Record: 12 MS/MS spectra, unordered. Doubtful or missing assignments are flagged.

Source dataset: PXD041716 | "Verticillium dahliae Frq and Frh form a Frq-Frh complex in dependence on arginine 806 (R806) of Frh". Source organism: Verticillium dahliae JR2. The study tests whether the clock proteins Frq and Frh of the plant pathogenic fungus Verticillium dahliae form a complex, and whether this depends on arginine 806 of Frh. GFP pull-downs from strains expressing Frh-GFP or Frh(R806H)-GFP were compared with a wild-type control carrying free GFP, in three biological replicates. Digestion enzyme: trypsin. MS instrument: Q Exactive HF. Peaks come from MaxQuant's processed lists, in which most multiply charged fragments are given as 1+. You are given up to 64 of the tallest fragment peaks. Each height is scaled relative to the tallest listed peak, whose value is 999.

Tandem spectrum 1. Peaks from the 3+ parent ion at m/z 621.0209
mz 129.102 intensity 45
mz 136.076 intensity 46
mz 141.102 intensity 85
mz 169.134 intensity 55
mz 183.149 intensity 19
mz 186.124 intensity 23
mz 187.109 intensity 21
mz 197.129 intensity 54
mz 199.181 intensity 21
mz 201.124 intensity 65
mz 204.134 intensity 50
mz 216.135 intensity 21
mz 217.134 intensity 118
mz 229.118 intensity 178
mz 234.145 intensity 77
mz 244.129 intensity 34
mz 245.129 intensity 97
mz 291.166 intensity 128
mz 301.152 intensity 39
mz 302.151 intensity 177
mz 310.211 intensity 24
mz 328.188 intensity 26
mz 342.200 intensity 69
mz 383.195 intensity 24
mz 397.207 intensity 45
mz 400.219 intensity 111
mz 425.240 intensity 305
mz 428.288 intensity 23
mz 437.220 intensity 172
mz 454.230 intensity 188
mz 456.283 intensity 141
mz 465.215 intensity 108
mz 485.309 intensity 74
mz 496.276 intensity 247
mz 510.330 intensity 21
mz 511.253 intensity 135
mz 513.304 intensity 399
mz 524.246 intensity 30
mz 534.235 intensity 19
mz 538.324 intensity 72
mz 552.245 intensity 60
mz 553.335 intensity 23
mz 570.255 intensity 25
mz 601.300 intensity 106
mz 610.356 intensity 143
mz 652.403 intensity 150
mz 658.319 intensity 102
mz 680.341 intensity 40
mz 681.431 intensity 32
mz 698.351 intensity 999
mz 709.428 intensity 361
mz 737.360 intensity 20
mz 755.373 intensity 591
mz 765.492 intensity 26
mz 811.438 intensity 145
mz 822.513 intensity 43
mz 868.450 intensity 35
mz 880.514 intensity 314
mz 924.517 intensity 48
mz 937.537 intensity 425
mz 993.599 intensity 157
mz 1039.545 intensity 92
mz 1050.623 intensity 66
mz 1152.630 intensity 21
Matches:
1. [Carbamidomethyl]-KDVIPVIDLLPFGYSK - 0.70
Assignments: 234.145 y2, 397.207 y3, 454.230 y4, 601.300 y5, 698.351 y6, 811.438 y7, 924.517 y8, 1039.545 y9, 1152.630 y10, 186.124 b1, 301.152 b2, 400.219 b3, 513.304 b4, 610.356 b5, 709.428 b6, 822.513 b7, 937.537 b8, 1050.623 b9, 129.102 y1-H2O, 216.135 y2-H2O, 680.341 y6-H2O, 383.195 b3-NH3, 496.276 b4-NH3, 485.309 a4, 681.431 a6, 169.134 internal PV-CO, 197.129 internal PV, 201.124 internal ID-CO, 217.134 internal PF-CO, 229.118 internal ID, 245.129 internal PF, 302.151 internal PFG, 310.211 internal VIP, 328.188 internal DVI, 342.200 internal IDL, 425.240 internal DVIP, 465.215 internal PFGY, 538.324 internal PVIDL, 552.245 internal PFGYS, 136.076 imm(Y)

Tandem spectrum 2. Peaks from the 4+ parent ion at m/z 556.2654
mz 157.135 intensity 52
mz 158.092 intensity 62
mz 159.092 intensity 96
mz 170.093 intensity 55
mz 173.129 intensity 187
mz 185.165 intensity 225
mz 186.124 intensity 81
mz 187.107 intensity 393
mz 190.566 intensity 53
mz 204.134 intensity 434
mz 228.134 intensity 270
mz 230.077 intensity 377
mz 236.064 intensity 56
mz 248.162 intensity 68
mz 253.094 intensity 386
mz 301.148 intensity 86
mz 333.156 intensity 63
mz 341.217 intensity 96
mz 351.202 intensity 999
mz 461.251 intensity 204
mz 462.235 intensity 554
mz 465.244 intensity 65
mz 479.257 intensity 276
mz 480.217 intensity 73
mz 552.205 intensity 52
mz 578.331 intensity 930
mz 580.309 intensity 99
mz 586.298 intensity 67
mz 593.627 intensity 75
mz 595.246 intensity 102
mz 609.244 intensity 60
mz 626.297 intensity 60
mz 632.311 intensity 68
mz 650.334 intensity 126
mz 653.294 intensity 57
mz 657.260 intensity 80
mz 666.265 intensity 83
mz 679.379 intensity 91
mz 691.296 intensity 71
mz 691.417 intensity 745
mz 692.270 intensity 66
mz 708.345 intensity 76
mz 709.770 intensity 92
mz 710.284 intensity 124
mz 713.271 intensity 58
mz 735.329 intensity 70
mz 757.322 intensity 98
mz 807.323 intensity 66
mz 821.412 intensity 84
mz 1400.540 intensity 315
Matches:
1. GGDVDHQVDAALDSLLVQFGK plus a calcium ion in place of two protons (+37.947 Da), site not determined - 0.90
Assignments: 204.134 y2, 351.202 y3, 479.257 y4, 578.331 y5, 691.417 y6, 650.334 y12^2, 821.412 y15^2, 593.627 y16^3, 230.077 b3, 666.265 b13^2, 709.770 b14^2, 186.124 y2-H2O, 187.107 y2-NH3, 461.251 y4-H2O, 462.235 y4-NH3, 692.270 b7-NH3, 657.260 b13-H2O^2, 1400.540 b14-H2O, 757.322 b15-H2O^2, 228.134 internal QV, 253.094 internal DH, 333.156 internal QFG, 341.217 internal LVQ, 480.217 internal VDHQ

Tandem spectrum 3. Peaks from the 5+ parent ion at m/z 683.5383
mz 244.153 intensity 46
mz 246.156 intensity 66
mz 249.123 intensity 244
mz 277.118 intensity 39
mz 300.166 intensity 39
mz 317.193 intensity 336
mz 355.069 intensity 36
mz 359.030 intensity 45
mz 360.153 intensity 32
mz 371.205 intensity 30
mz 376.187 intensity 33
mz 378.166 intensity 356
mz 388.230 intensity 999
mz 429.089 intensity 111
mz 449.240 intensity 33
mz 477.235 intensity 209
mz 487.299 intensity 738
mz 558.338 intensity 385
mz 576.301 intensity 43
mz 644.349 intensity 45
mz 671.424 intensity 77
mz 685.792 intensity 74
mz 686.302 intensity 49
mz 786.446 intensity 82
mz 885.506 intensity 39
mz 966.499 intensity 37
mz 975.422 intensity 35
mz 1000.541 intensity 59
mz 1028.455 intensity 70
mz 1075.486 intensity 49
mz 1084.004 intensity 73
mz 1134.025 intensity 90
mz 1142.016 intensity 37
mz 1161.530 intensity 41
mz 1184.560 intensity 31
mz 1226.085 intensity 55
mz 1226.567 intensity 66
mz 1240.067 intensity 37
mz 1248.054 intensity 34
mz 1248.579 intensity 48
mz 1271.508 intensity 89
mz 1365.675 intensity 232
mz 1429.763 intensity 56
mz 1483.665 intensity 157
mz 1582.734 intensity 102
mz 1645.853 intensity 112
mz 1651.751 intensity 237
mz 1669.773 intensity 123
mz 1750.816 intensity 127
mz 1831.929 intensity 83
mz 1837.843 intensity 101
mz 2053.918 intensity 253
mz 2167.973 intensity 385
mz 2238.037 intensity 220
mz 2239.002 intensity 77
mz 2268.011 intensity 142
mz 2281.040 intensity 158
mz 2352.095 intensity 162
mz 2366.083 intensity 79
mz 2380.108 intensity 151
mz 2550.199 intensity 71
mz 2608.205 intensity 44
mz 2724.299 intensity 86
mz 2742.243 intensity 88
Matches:
1. TFEVVNPSTEEVIVSVSEATEKDVDIAVAAAR with a calcium ion in place of two protons (+37.947 Da) (unlocalised) - 0.90
Assignments: 246.156 y2, 317.193 y3, 388.230 y4, 487.299 y5, 244.153 y5^2, 558.338 y6, 671.424 y7, 786.446 y8, 885.506 y9, 1000.541 y10, 1429.763 y14, 1645.853 y16, 1831.929 y18, 249.123 b2, 378.166 b3, 477.235 b4, 576.301 b5, 1271.508 b11, 1483.665 b13, 1582.734 b14, 1669.773 b15, 300.166 y3-NH3, 371.205 y4-NH3, 360.153 b3-H2O, 1651.751 b15-H2O, 1750.816 b16-H2O, 1837.843 b17-H2O, 2268.011 b21-H2O, 449.240 a4, 277.118 internal FE, 376.187 internal FEV

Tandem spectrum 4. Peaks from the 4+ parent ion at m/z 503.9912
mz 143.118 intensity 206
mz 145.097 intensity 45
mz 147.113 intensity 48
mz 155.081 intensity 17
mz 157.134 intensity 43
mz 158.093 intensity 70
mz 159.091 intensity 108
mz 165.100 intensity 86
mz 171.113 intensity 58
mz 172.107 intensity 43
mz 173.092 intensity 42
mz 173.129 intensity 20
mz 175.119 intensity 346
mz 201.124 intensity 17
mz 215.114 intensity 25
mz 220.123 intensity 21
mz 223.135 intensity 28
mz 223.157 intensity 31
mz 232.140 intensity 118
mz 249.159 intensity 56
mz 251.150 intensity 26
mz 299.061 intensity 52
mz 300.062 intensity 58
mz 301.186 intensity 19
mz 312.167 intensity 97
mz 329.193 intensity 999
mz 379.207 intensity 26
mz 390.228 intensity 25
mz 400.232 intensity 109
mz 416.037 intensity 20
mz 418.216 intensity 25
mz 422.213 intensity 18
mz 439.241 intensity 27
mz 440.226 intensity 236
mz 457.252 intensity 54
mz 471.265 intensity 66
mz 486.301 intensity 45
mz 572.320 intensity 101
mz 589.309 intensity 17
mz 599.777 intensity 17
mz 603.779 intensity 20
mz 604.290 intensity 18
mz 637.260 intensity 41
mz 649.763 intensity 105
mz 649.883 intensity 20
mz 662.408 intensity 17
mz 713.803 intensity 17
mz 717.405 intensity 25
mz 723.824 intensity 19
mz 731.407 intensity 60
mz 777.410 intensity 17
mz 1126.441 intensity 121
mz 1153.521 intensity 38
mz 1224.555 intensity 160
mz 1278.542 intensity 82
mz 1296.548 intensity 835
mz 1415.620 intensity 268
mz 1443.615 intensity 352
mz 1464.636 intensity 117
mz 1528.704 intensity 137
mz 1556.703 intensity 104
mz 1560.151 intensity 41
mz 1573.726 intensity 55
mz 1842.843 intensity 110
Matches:
1. AVIQHPSHC[Carbamidomethyl]LDFLQPGR with a calcium ion in place of two protons (+37.947 Da); the site is not settled - 0.90
Assignments: 175.119 y1, 232.140 y2, 329.193 y3, 165.100 y3^2, 457.252 y4, 717.405 y6, 1464.636 y12, 1842.843 y15, 171.113 b2, 1296.548 b11, 1443.615 b12, 1556.703 b13, 158.093 y1-NH3, 215.114 y2-NH3, 312.167 y3-NH3, 439.241 y4-H2O, 440.226 y4-NH3, 723.824 y12-H2O^2, 1278.542 b11-H2O, 713.803 b12-NH3^2, 143.118 a2, 1415.620 a12, 1528.704 a13, 155.081 internal PG, 379.207 internal IQH

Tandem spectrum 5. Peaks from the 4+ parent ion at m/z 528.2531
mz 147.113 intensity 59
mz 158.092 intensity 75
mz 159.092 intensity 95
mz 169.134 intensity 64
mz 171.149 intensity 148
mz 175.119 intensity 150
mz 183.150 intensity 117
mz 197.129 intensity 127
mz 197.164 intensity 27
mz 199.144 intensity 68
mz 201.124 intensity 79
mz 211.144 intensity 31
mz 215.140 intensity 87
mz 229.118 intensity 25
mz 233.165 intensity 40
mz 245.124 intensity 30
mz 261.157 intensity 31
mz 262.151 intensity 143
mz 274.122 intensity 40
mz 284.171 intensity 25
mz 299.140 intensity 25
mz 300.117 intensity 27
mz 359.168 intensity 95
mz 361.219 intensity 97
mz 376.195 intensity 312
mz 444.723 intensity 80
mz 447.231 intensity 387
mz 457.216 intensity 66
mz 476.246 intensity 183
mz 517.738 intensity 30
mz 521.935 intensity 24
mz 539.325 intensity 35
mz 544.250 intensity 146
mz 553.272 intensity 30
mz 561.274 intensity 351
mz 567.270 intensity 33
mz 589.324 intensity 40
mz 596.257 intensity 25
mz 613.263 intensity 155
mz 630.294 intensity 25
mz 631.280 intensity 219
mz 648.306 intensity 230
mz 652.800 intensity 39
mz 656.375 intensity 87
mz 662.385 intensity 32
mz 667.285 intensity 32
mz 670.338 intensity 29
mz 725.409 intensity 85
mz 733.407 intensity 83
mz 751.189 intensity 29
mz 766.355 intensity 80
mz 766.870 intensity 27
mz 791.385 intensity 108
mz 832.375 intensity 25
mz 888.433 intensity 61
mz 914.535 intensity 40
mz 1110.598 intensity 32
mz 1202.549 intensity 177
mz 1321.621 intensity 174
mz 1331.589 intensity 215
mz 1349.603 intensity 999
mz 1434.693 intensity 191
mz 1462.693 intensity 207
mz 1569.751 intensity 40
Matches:
1. KIWLDPNEVSEISNANSR with a calcium ion in place of two protons (+37.947 Da); the site is not settled - 0.90
Assignments: 175.119 y1, 262.151 y2, 376.195 y3, 447.231 y4, 561.274 y5, 648.306 y6, 791.385 b6, 517.738 b8^2, 567.270 b9^2, 1349.603 b11, 1462.693 b12, 158.092 y1-NH3, 245.124 y2-NH3, 359.168 y3-NH3, 544.250 y5-NH3, 630.294 y6-H2O, 631.280 y6-NH3, 1202.549 b10-H2O, 1331.589 b11-H2O, 766.355 b13-H2O^2, 1434.693 a12, 201.124 internal IS, 229.118 internal EV, 159.092 imm(W)

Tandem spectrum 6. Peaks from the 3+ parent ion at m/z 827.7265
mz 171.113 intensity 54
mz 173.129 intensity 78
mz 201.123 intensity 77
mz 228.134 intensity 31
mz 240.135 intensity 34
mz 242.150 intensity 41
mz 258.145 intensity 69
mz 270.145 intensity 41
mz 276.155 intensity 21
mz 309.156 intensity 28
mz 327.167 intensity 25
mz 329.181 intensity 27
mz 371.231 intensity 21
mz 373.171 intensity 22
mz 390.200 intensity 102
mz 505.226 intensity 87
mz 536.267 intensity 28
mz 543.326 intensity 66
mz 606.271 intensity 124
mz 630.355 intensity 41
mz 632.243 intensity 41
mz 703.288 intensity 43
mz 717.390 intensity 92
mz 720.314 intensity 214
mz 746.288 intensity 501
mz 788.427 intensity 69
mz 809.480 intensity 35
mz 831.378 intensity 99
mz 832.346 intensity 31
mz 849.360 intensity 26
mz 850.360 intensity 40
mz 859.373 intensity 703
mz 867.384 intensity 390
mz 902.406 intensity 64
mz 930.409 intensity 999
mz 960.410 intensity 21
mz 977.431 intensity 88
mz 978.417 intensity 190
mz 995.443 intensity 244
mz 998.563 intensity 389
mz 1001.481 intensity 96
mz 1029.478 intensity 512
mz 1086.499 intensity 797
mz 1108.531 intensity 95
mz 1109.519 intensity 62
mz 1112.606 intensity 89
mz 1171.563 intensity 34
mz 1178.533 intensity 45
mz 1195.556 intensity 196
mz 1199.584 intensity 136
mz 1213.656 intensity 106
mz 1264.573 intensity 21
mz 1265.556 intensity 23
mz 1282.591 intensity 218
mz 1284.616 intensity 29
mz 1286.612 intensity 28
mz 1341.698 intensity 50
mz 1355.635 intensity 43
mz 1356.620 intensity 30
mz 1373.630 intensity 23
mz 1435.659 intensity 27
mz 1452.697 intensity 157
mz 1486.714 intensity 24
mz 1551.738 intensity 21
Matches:
1. [Carbamidomethyl]-REC[Carbamidomethyl]ENLAVGLSSLQFNTDNEK - 0.55
2. RE[Carbamidomethyl]C[Carbamidomethyl]ENLAVGLSSLQFNTDNEK - 0.10
3. REC[Carbamidomethyl]E[Carbamidomethyl]NLAVGLSSLQFNTDNEK - 0.10
Localization is not certain.
Assignments (top candidate): 276.155 y2, 390.200 y3, 505.226 y4, 606.271 y5, 720.314 y6, 867.384 y7, 995.443 y8, 1108.531 y9, 1195.556 y10, 1282.591 y11, 1452.697 y13, 632.243 b4, 746.288 b5, 859.373 b6, 930.409 b7, 1029.478 b8, 1086.499 b9, 1199.584 b10, 1286.612 b11, 258.145 y2-H2O, 373.171 y3-NH3, 703.288 y6-NH3, 850.360 y7-NH3, 977.431 y8-H2O, 978.417 y8-NH3, 1178.533 y10-NH3, 1264.573 y11-H2O, 1265.556 y11-NH3, 1435.659 y13-NH3, 1355.635 b12-H2O, 1356.620 b12-NH3, 831.378 a6, 1001.481 a8, 171.113 internal AV, 173.129 internal LS-CO, 201.123 internal LS, 228.134 internal NL, 242.150 internal LQ, 329.181 internal SLQ

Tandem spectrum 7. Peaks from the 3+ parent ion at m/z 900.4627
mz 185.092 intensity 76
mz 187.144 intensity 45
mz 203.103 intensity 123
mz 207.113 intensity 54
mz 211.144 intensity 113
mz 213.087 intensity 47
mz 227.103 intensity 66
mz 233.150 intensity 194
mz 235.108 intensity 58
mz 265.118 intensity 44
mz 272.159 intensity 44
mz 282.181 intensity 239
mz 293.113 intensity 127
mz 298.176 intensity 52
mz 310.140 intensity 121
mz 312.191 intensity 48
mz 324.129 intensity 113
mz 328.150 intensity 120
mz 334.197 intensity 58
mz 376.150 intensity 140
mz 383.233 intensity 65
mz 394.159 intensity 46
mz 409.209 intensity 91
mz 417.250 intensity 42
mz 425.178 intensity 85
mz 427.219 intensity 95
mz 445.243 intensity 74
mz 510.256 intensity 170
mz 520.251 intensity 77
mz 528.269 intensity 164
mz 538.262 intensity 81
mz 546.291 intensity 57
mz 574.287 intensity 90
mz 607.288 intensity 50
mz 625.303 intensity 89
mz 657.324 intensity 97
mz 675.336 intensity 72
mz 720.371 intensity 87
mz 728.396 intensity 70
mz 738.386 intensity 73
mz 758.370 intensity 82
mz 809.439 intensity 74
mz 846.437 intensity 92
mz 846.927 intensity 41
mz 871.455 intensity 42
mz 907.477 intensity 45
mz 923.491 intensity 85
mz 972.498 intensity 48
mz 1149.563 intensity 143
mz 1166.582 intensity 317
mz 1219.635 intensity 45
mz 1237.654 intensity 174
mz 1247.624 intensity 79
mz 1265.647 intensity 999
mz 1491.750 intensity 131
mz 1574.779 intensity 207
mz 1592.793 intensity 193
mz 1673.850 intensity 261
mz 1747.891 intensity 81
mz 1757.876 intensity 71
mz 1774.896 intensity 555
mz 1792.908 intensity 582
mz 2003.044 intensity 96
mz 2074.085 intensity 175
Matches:
1. DAHTISLK[Carbamidomethyl]ENVPETVTPLAYETTI - 0.70
Assignments: 233.150 y2, 334.197 y3, 907.477 y8, 324.129 b3, 425.178 b4, 538.262 b5, 923.491 b8, 1166.582 b10, 1265.647 b11, 1491.750 b13, 1592.793 b14, 846.437 b15^2, 1792.908 b16, 2003.044 b18, 2074.085 b19, 972.498 y17-H2O^2, 520.251 b5-H2O, 607.288 b6-H2O, 720.371 b7-H2O, 1149.563 b10-NH3, 1574.779 b14-H2O, 1673.850 b15-H2O, 1774.896 b16-H2O, 1237.654 a11, 185.092 internal TT-H2O, 203.103 internal TT, 207.113 internal AY-CO, 211.144 internal PL, 227.103 internal PE, 235.108 internal AY, 265.118 internal YE-CO, 282.181 internal PLA, 293.113 internal YE, 298.176 internal VTP, 310.140 internal PET-H2O, 312.191 internal TPL, 328.150 internal PET, 376.150 internal YET-H2O, 394.159 internal YET, 427.219 internal VPET, 445.243 internal PLAY, 528.269 internal PETVT, 574.287 internal PLAYE, 675.336 internal PLAYET

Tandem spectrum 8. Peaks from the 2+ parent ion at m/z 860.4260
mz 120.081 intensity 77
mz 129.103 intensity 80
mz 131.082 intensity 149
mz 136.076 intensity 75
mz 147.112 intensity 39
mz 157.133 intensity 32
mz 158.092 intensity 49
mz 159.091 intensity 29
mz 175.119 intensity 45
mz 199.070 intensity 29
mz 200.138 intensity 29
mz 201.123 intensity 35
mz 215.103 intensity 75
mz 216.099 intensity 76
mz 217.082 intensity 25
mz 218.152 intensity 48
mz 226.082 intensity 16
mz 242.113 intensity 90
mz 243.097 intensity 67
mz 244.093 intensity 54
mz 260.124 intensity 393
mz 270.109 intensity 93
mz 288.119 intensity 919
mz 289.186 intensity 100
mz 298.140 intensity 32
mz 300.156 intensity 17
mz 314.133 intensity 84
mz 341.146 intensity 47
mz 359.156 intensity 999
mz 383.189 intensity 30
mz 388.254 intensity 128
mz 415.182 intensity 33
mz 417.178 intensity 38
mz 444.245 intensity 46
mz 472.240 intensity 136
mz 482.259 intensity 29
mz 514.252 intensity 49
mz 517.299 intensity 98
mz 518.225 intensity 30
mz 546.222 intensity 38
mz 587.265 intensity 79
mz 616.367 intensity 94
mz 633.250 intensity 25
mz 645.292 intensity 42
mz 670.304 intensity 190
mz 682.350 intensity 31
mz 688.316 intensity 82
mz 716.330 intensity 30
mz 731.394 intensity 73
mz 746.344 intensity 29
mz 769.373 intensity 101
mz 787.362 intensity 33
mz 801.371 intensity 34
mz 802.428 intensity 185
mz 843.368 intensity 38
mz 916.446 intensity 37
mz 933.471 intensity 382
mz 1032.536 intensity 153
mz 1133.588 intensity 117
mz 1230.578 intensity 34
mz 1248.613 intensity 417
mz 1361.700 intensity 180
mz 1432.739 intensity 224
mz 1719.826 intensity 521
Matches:
1. [Carbamidomethyl]-TEAIDTVMADVEVAAK - 0.60
2. TE[Carbamidomethyl]AIDTVMADVEVAAK - 0.10
Localization is not certain.
Assignments (top candidate): 147.112 y1, 218.152 y2, 289.186 y3, 388.254 y4, 517.299 y5, 616.367 y6, 731.394 y7, 802.428 y8, 933.471 y9, 1032.536 y10, 1133.588 y11, 1248.613 y12, 1361.700 y13, 1432.739 y14, 288.119 b2, 359.156 b3, 472.240 b4, 587.265 b5, 688.316 b6, 129.103 y1-H2O, 200.138 y2-H2O, 201.123 y2-NH3, 916.446 y9-NH3, 270.109 b2-H2O, 341.146 b3-H2O, 670.304 b6-H2O, 769.373 b7-H2O, 131.082 a1, 260.124 a2, 444.245 a4, 199.070 internal DT-H2O, 215.103 internal DV, 217.082 internal DT, 300.156 internal AID, 415.182 internal ADVE, 417.178 internal VMAD

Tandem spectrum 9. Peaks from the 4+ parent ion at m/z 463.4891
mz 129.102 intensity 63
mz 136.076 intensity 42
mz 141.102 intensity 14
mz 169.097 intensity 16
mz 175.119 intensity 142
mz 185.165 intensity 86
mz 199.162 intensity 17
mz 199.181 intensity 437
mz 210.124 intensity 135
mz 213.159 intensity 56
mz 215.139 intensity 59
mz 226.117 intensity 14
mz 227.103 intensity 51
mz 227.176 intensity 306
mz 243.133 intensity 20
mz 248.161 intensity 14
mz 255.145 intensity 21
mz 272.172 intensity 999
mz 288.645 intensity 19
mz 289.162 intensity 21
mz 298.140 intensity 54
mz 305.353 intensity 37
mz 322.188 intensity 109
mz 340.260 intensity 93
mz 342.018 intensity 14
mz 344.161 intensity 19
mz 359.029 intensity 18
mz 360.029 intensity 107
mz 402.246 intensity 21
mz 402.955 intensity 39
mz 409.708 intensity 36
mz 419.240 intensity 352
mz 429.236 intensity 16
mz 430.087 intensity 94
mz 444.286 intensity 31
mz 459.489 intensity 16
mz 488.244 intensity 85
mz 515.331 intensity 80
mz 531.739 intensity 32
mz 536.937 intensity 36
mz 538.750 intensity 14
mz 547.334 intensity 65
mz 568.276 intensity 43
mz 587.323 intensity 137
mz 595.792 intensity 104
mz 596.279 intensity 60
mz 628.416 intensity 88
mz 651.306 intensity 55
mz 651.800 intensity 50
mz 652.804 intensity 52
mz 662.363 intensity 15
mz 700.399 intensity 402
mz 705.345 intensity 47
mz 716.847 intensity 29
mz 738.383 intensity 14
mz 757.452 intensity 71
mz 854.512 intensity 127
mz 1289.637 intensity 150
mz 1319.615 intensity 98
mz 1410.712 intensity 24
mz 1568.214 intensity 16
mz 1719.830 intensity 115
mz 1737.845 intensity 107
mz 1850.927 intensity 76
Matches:
1. LEAQPLKEELDKPFR + a calcium ion in place of two protons (+37.947 Da) (site open) - 0.90
Assignments: 175.119 y1, 322.188 y2, 419.240 y3, 210.124 y3^2, 547.334 y4, 662.363 y5, 536.937 y13^3, 402.955 y13^4, 1737.845 y14, 243.133 b2, 538.750 b9^2, 652.804 b11^2, 716.847 b12^2, 1719.830 y14-H2O, 215.139 a2, 1850.927 precursor

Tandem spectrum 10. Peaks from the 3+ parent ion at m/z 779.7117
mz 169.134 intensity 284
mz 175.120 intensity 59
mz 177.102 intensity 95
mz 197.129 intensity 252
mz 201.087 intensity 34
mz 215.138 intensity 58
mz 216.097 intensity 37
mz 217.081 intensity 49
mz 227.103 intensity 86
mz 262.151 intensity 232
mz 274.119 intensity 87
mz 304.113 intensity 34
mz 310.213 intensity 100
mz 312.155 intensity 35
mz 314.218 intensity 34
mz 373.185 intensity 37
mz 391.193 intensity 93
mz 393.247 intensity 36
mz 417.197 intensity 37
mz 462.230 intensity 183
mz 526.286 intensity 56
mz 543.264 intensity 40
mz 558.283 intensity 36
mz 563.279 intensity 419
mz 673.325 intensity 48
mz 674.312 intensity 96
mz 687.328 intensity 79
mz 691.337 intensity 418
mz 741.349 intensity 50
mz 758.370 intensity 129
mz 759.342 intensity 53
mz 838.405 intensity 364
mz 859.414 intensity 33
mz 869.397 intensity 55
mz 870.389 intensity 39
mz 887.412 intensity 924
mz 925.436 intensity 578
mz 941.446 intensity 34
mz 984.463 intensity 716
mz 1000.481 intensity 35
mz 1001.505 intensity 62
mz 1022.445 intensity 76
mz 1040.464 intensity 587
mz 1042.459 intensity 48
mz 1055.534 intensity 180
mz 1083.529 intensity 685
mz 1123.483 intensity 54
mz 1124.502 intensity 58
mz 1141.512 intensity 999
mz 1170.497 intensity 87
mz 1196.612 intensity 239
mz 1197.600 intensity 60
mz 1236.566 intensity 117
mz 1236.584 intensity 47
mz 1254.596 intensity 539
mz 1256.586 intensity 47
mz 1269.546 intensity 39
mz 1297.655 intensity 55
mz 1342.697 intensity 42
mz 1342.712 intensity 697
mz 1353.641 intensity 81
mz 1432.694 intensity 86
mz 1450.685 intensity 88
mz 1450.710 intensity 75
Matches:
1. [Carbamidomethyl]-KKDEEAEPVLTDSFQTAESR - 0.70
Assignments: 175.120 y1, 262.151 y2, 391.193 y3, 462.230 y4, 563.279 y5, 691.337 y6, 838.405 y7, 925.436 y8, 1040.464 y9, 1141.512 y10, 1254.596 y11, 1450.710 y13, 314.218 b2, 558.283 b4, 687.328 b5, 758.370 b6, 887.412 b7, 984.463 b8, 1083.529 b9, 1196.612 b10, 1297.655 b11, 373.185 y3-H2O, 673.325 y6-H2O, 674.312 y6-NH3, 1022.445 y9-H2O, 1236.584 y11-H2O, 1432.694 y13-H2O, 741.349 b6-NH3, 869.397 b7-H2O, 870.389 b7-NH3, 859.414 a7, 1055.534 a9, 169.134 internal PV-CO, 197.129 internal PV, 201.087 internal EA, 215.138 internal LT, 217.081 internal TD, 227.103 internal EP, 304.113 internal TDS, 310.213 internal PVL, 417.197 internal LTDS, 526.286 internal PVLTD

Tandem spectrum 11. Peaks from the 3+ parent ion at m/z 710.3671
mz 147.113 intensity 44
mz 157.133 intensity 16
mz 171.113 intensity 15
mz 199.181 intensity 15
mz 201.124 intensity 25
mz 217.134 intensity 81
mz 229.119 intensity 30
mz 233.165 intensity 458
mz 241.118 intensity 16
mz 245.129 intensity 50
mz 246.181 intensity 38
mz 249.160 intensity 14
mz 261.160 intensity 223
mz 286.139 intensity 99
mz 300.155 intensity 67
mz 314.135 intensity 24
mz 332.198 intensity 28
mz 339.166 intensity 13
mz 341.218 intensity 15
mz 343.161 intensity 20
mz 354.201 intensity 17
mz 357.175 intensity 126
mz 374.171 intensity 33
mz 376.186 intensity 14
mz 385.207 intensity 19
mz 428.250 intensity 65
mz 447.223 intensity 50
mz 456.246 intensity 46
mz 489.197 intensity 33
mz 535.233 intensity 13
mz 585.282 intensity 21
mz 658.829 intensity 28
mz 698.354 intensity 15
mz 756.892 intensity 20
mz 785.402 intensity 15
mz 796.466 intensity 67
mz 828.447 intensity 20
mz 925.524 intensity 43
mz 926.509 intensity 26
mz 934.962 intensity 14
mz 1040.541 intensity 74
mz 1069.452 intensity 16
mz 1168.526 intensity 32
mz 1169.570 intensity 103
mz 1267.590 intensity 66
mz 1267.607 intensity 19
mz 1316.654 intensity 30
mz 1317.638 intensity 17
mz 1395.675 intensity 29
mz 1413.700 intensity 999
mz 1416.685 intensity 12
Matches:
1. FLADLGVPFEDEGTH[Carbamidomethyl]VVVK - 0.70
Assignments: 147.113 y1, 246.181 y2, 796.466 y7, 925.524 y8, 1040.541 y9, 1169.570 y10, 1316.654 y11, 658.829 y11^2, 1413.700 y12, 756.892 y13^2, 785.402 y14^2, 934.962 y17^2, 261.160 b2, 332.198 b3, 447.223 b4, 1395.675 y12-H2O, 698.354 y12-H2O^2, 233.165 a2, 171.113 internal LG, 201.124 internal DL-CO, 217.134 internal PF-CO, 229.119 internal DL, 245.129 internal PF, 286.139 internal DLG, 300.155 internal LAD, 357.175 internal ADLG, 374.171 internal PFE, 385.207 internal DLGV, 489.197 internal PFED

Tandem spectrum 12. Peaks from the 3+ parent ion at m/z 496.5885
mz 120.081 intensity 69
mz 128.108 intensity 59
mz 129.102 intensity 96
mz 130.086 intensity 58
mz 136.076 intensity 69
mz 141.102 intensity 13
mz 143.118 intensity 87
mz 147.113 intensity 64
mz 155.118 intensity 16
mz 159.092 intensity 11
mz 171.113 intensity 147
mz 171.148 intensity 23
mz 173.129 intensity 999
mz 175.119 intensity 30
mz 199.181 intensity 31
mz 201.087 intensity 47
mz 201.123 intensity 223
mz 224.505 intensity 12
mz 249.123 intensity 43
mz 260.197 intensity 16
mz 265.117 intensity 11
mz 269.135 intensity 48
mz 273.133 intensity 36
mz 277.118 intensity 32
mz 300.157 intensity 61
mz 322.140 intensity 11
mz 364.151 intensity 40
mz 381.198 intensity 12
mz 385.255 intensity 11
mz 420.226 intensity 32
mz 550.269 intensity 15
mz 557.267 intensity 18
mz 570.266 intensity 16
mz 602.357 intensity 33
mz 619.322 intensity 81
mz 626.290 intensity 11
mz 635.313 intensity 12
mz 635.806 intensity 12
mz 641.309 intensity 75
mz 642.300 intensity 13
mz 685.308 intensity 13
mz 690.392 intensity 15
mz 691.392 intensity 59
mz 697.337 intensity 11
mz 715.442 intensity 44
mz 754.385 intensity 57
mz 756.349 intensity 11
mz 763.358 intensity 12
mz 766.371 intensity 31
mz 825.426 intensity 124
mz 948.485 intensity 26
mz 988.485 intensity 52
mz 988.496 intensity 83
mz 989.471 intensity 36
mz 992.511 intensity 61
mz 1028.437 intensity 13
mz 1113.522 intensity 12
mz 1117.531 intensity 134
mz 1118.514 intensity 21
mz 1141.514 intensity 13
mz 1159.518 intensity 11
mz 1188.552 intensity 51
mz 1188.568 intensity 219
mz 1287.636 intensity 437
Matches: no peptide assigned